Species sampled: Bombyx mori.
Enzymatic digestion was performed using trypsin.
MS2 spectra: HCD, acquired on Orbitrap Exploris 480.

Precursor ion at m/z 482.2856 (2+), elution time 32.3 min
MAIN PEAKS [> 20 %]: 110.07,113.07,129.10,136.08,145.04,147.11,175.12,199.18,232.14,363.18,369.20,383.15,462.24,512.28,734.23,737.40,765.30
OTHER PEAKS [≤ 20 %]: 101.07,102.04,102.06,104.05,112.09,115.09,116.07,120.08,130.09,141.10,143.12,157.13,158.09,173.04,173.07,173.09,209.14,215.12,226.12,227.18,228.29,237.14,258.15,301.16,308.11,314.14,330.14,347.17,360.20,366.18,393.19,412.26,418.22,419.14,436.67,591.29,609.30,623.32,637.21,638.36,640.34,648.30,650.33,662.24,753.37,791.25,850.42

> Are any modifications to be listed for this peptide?
No modifications to list.

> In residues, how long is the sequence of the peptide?
It contains 8 residues.

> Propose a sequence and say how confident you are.
LIPQHVEK [probable]

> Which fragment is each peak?
147.11: y1
512.28: y4
640.34: y5
737.40: y6
369.20: y6++
227.18: b2
129.10: y1-H2O
130.09: y1-NH3
258.15: y2-H2O
360.20: y6-H2O++
199.18: a2
209.14: internal HV-CO
226.12: internal PQ
237.14: internal HV
363.18: internal PQH
366.18: internal HVE
462.24: internal PQHV
591.29: internal PQHVE
101.07: imm(Q)
102.06: imm(E)
110.07: imm(H)